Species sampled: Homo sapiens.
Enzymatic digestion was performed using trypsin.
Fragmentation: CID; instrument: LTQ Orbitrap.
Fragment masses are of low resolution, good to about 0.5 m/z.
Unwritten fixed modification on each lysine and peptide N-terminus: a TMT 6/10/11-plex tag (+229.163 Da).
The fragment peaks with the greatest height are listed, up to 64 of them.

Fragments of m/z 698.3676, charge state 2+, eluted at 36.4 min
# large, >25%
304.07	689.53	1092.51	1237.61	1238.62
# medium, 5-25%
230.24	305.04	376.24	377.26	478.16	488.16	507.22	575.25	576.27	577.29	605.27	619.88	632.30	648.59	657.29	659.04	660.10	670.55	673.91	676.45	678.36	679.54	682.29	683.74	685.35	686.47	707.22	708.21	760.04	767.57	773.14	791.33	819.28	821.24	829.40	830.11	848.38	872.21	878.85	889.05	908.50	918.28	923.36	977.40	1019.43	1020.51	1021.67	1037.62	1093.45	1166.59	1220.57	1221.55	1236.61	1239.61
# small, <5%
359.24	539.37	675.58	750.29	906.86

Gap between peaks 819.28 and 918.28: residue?
The observed gap, 99.00, agrees with the residue mass of valine (V), 99.07.

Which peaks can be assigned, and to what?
{"b8": 1092.51, "y2": 304.07, "parent-H2O++": 689.53, "b8 iso1": 1093.45, "y9": 1019.43, "b7": 977.40, "b5": 791.33, "y9 iso1": 1020.51, "b3": 577.29, "b2": 478.16, "b4": 678.36, "b9": 1221.55, "y5": 605.27, "b6": 848.38, "y7": 819.28, "y8": 918.28}

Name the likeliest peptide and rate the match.
* FTVTIGEDER 0.99

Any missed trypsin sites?
None were missed.

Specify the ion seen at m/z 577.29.
The ion b3 accounts for m/z 577.29: the first 3 residues (FTV), charge 1+.

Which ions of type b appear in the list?
b2, b3, b4, b5, b6, b7, b8 and b9.

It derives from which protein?
Zinc finger CCCH domain-containing protein 18 (ZC3H18, Q86VM9), residues 330 to 339.